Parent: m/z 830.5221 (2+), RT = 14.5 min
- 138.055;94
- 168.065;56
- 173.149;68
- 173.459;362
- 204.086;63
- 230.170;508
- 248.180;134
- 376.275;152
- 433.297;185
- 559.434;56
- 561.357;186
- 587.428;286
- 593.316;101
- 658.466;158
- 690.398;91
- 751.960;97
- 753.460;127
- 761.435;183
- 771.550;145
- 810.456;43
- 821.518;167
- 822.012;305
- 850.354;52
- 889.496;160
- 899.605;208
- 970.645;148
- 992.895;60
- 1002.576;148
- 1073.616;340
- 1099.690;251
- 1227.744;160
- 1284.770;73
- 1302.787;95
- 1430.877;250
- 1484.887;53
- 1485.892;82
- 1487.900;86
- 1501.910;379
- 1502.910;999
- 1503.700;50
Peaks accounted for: 376.275 y1, 433.297 y2, 561.357 y3, 690.398 y4, 761.435 y5, 889.496 y6, 1002.576 y7, 1073.616 y8, 587.428 b1, 658.466 b2, 771.550 b3, 899.605 b4, 970.645 b5, 1099.690 b6, 1227.744 b7, 1284.770 b8, 559.434 a1, 821.518 prec-H2O++, 822.012 prec-NH3++, 230.170 cleaved tag
Call: (tmt)-K(tmt)ALQAEQGK(tmt)
Confidence: secure, 99%
Chemical formula: C65[13C]12H133N16[15N]3O20; Precursor error: +0.5 ppm; Explained intensity: 55%; Cleavages seen: 8 of 8; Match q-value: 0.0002; From protein: Axonemal dynein light intermediate polypeptide 1 (DNALI1, O14645); Residues: 178-186; Measured neutral mass: 1659.030 Da; Order taken from the database: none

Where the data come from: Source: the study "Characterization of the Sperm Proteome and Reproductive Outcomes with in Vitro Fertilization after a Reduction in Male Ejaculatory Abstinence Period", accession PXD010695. In terms of species, the sample is from Homo sapiens. Protease used: trypsin. Fragment spectra were generated by HCD and measured on Orbitrap Fusion.